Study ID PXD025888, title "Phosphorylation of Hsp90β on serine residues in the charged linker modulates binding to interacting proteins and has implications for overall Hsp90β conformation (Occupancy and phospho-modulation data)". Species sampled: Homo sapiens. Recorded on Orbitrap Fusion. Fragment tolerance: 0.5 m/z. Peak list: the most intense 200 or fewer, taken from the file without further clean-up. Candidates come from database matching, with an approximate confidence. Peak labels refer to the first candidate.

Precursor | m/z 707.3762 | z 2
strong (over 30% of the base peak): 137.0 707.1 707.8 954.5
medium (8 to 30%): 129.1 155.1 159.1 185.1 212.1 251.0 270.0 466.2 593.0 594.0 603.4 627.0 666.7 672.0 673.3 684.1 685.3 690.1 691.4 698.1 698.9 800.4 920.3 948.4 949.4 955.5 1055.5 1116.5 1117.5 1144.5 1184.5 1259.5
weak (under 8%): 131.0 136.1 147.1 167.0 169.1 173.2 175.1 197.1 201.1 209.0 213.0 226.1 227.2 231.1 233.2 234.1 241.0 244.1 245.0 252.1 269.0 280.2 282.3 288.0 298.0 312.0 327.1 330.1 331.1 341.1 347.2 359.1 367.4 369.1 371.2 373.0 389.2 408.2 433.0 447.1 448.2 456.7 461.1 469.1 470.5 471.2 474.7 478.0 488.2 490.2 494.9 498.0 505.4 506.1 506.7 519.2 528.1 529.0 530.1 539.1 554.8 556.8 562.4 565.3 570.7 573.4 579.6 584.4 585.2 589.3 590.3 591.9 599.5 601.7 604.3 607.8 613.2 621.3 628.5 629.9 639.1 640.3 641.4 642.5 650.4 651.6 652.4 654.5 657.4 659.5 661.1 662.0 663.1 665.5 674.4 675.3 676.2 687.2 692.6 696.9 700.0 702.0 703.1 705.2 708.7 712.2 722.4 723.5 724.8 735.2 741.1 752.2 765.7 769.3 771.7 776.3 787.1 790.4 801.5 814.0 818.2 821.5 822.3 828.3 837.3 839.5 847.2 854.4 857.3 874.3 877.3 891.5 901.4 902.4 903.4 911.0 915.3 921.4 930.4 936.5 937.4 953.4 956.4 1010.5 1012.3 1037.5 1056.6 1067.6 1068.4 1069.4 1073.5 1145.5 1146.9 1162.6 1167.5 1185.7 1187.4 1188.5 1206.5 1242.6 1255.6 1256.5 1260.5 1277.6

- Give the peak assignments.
  155.1	y1
270.0	y2
369.1	y3
466.2	y4
691.4	y6
857.3	y7
954.5	y8
1055.5	y9
1184.5	y10
593.0	y10^2+
1255.6	y11
672.0	y12^2+
159.1	b2
359.1	b4
948.4	b9
1144.5	b11
1259.5	b12
137.0	y1-18
212.1	b3-18
930.4	b9-18
1242.6	b12-17
131.0	a2
331.1	a4
698.1	prec-18^2+
949.4	b9 13C
955.5	y8 13C
1056.6	y9 13C
1145.5	b11 13C
1185.7	y10 13C
1256.5	y11 13C
1260.5	b12 13C

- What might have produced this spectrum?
  ASAETPR[Label:13C(6)15N(4)]PQPVDK[Label:13C(6)15N(2)] [very high, 99%]

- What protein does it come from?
  RING finger protein 214 (RNF214, Q8ND24), residues 542 to 554.

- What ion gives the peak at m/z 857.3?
  m/z 857.3 is y7: the last 7 residues (RPQPVDK), charge 1+.